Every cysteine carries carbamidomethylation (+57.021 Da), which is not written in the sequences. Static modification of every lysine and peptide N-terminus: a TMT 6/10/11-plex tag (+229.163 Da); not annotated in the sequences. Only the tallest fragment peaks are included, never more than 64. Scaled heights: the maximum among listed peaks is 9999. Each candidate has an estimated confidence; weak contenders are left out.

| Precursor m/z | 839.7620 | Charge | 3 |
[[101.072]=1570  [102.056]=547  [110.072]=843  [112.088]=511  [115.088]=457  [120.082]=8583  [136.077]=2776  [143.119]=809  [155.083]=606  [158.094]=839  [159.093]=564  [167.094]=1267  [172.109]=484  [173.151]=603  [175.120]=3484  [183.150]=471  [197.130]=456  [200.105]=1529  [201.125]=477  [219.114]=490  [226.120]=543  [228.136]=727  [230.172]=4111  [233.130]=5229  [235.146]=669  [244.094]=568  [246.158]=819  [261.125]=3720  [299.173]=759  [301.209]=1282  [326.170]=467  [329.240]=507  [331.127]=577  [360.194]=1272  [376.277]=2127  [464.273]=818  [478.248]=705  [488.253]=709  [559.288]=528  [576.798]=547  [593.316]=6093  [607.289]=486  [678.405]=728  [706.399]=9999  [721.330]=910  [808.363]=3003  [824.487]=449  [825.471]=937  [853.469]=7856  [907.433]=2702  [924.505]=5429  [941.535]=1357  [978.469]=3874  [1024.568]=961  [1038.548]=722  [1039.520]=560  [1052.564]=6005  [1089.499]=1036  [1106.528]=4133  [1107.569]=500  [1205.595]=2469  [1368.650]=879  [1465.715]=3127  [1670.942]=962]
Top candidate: AYELFAQPYVQAVSNEMTAR, 0.99
Modifications: only the fixed ones
Chemical formula: C110[13C]4H174N27[15N]O34S
Calculated mass: 2516.2572 Da
Explained intensity: 87%
Bond coverage: 18 of 19
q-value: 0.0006
Species: Cupriavidus necator
Observed mass: 2516.264 Da
Order taken from the database: M17-T18
Fragment matches: b4 = 706.399 | F immonium = 120.082 | b5 = 853.469 | b3 = 593.316 | b7 = 1052.564 | b6 = 924.505 | int. PY-CO = 233.130 | y10 = 1106.528 | tag ion = 230.172 | y9 = 978.469 | int. PY = 261.125 | y1 = 175.120 | y13 = 1465.715 | y7 = 808.363 | Y immonium = 136.077 | y8 = 907.433 | y11 = 1205.595 | Q immonium = 101.072 | int. AQ = 200.105 | b1 = 301.209 | int. PYV = 360.194 | y10-NH3 = 1089.499 | a7 = 1024.568 | a5 = 825.471 | y6 = 721.330 | y12 = 1368.650 | y1-NH3 = 158.094 | y2 = 246.158 | b2 = 464.273 | int. VQA = 299.173 | a4 = 678.405 | int. VQ = 228.136 | int. QPYV = 488.253 | y4 = 478.248 | int. SNE = 331.127 | int. NE = 244.094 | E immonium = 102.056 | int. QP = 226.120 | int. PYVQA = 559.288 | R-NH3 immonium = 112.088 | int. FA = 219.114 | y5 = 607.289 | int. AQ-CO = 172.109

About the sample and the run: Origin (species): Cupriavidus necator H16. Sample details: strain: H16; material: cells. The peptides result from digestion with trypsin. Data acquired on Q Exactive. Peaks come from MaxQuant's processed lists, in which most multiply charged fragments are given as 1+.